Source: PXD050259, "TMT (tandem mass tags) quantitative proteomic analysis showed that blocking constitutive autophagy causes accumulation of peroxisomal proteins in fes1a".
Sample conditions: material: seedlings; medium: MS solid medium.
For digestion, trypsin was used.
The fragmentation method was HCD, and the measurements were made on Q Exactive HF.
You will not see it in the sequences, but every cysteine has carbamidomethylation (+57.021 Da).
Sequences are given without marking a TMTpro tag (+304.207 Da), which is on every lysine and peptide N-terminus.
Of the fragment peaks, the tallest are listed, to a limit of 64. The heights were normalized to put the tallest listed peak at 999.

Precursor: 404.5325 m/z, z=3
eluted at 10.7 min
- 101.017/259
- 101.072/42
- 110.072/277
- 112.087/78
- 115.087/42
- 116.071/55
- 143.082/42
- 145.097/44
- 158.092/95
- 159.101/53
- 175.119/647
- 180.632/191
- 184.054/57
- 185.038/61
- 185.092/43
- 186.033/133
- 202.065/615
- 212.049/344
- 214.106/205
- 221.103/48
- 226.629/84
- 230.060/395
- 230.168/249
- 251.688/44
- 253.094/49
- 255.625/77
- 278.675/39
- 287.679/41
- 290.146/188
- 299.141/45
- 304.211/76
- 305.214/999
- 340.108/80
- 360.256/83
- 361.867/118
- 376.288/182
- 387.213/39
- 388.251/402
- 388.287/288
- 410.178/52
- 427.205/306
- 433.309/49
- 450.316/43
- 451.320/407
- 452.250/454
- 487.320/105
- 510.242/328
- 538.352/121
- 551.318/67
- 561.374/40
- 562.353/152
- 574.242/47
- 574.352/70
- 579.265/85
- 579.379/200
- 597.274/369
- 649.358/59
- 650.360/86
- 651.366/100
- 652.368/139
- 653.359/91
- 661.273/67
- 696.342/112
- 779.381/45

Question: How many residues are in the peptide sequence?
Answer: 7 residues in total.

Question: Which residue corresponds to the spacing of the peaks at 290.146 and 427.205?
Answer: Observed difference: 137.059. Matching residue: histidine (H). Residue mass: 137.059.

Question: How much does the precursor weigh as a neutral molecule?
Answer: Applying (m/z − 1.00728) × 3 yields 1210.576 Da.

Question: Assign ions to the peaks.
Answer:
mz,ion
175.12,y1
290.15,y2
427.21,y3
214.11,y3++
574.24,y4
661.27,y5
452.25,b1
551.32,b2
158.09,y1-NH3
410.18,y3-NH3
510.24,y4-CH4SO
597.27,y5-CH4SO
696.34,y6-CH4SO
487.32,b2-CH4SO
574.35,b3-CH4SO
110.07,H immonium
112.09,R-NH3 immonium
305.21,whole tag

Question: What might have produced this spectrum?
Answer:
- M[+15.9949]VSM[+15.9949]HDR (confident)

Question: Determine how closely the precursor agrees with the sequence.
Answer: Error -0.2 ppm vs. calculated m/z 404.5326.

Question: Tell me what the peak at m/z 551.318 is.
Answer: m/z 551.318 represents b2, namely the first 2 residues (MV), charge 1+.

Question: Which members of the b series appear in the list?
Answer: b1 and b2.

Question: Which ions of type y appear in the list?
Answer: y1, y2, y3, y4 and y5.